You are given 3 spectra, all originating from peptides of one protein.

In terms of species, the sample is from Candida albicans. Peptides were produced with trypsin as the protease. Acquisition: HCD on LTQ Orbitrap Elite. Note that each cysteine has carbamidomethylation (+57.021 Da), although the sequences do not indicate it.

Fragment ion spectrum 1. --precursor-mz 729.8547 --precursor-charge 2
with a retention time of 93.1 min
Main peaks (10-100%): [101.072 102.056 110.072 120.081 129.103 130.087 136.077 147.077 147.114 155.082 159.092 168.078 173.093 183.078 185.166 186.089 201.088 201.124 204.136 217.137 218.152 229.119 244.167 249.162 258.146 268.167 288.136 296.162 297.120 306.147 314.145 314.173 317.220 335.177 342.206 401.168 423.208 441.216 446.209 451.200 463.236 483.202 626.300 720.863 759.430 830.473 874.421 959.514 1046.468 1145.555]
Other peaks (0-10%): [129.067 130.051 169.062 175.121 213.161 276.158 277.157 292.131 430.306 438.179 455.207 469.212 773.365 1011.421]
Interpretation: EALVGDTFYQMGK
Confidence in the match: 0.99
Fragment ions: 101.072 imm Q, 102.056 a_1, 120.081 imm F, 129.103 y_1-H2O, 130.087 y_1-NH3, 136.077 imm Y, 147.114 y_1, 173.093 a_2, 183.078 b_2-H2O, 185.166 internal LV-CO, 201.088 b_2, 204.136 y_2, 213.161 internal LV, 292.131 internal YQ, 296.162 b_3-H2O, 314.173 b_3, 335.177 y_3, 446.209 y_4-NH3, 463.236 y_4, 626.300 y_5, 773.365 y_6, 874.421 y_7, 1046.468 y_9
Another precursor seems to contribute: QGQWEAAEEIVAK (2+, m/z 729.87): 186.089 b_2, 218.152 y_2, 314.145 b_3, 317.220 y_3, 430.306 y_4, 759.430 y_7, 959.514 y_9

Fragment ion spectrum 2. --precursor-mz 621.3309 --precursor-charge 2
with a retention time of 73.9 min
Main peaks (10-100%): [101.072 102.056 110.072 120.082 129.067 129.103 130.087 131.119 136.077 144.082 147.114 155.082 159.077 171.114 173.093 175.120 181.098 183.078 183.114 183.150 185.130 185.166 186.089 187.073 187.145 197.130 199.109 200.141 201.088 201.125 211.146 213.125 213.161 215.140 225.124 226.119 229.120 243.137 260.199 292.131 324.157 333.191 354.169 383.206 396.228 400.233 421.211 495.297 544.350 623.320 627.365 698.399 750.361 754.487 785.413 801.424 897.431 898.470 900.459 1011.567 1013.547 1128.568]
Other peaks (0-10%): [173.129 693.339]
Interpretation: IDLDSANIPGAR
Confidence in the match: 0.99
Fragment ions: 175.120 y_1, 201.125 a_2, 229.120 b_2, 383.206 y_4-NH3, 400.233 y_4, 627.365 y_6, 698.399 y_7, 900.459 y_9, 1013.547 y_10, 1128.568 y_11

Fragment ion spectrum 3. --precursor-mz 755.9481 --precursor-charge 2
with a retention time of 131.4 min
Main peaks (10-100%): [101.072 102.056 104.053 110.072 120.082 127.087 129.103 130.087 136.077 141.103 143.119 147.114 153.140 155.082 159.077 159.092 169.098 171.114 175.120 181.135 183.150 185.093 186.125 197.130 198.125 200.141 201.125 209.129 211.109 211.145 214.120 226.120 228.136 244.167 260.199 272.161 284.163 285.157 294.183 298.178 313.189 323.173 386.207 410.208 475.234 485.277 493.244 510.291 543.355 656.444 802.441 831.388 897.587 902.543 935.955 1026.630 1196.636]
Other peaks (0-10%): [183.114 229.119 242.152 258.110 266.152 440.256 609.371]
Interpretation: TGLNVEQIIPSVIK
Confidence in the match: 0.99
Fragment ions: 101.072 imm Q, 102.056 imm E, 129.103 y_1-H2O, 130.087 y_1-NH3, 147.114 y_1, 159.077 b_2, 244.167 a_3, 260.199 y_2, 272.161 b_3, 386.207 b_4, 485.277 b_5, 543.355 y_5, 656.444 y_6, 897.587 y_8, 1026.630 y_9

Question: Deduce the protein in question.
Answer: Translation factor GUF1, mitochondrial (GUF1, Q59P53).

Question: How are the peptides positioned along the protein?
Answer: IDLDSANIPGAR (186-197), TGLNVEQIIPSVIK (218-231), EALVGDTFYQMGK (320-332).

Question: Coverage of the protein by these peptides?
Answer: Sequence coverage: 39/654 residues, 6%.